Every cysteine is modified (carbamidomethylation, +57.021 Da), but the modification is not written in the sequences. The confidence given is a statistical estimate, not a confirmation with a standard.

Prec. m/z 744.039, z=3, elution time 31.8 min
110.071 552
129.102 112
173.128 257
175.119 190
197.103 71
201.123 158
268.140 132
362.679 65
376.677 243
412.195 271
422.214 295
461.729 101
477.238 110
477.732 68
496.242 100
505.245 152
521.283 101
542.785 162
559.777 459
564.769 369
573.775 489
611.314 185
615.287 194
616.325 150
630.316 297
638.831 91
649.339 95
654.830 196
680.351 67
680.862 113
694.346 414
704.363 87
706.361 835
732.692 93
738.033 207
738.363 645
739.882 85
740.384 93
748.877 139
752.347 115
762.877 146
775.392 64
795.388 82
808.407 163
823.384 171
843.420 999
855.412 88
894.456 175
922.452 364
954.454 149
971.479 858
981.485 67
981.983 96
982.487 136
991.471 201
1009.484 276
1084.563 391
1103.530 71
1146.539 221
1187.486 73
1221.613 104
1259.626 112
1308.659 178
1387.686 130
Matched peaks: 175.12 (y1+ +R) | 521.28 (y4+ +FQA) | 649.34 (y5+ +Q) | 706.36 (y6+ +G) | 843.42 (y7+ +H) | 422.21 (y7++) | 971.48 (y8+ +Q) | 1084.56 (y9+ +L) | 542.79 (y9++) | 1221.61 (y10+ +H) | 611.31 (y10++) | 1308.66 (y11+ +S) | 654.83 (y11++) | 704.36 (y12++ +V) | 739.88 (y13++ +A) | 808.41 (y14++ +H) | 981.98 (y17++ +AFE) | 268.14 (b2+ +[Gln->pyro-Glu]-QR) | 615.29 (b5+ +AFE) | 752.35 (b6+ +H) | 376.68 (b6++) | 823.38 (b7+ +A) | 412.20 (b7++) | 922.45 (b8+ +V) | 461.73 (b8++) | 1009.48 (b9+ +S) | 505.25 (b9++) | 1146.54 (b10+ +H) | 573.78 (b10++) | 1259.63 (b11+ +L) | 630.32 (b11++) | 1387.69 (b12+ +Q) | 694.35 (b12++) | 762.88 (b13++ +H) | 855.41 (b15++ +GQ) | 954.45 (y8-NH3+) | 477.73 (y8-NH3++) | 991.47 (b9-H2O+) | 496.24 (b9-H2O++) | 564.77 (b10-H2O++) | 795.39 (a7+) | 894.46 (a8+) | 981.49 (a9+) | 738.03 (parent-H2O+++) | 738.36 (parent-NH3+++) | 110.07 (Imm-H) | 740.38 (y13++ isotope) | 982.49 (y17++ isotope)
Best candidate: [Gln->pyro-Glu]-QRAFEHAVSHLQHGQFQAR
Assignment confidence: very high, 99%
PTMs: cyclisation to pyroglutamate on the N-terminus; Elemental formula: C98H144N34O27; Explained intensity: 85%; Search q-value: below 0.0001; Protein: Perilipin-4 (PLIN4, Q96Q06); Residues: 1204-1222; Species: Homo sapiens; Neutral mass: 2229.095 Da; Order not fixed by the main ion series: Q1-R2, A3-E5, F16-A18

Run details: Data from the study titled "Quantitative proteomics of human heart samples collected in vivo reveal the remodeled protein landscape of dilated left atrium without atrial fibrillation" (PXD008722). Species sampled: Homo sapiens. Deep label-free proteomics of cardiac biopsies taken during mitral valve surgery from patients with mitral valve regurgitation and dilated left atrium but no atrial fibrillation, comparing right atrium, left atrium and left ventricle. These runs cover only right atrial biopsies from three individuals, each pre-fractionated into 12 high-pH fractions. The sample: material: right atrium biopsy; clinical group: mitral valve regurgitation; fraction: 5. Peptides were produced with trypsin as the protease. The mass spectrometer used was Q Exactive, with HCD as the fragmentation method.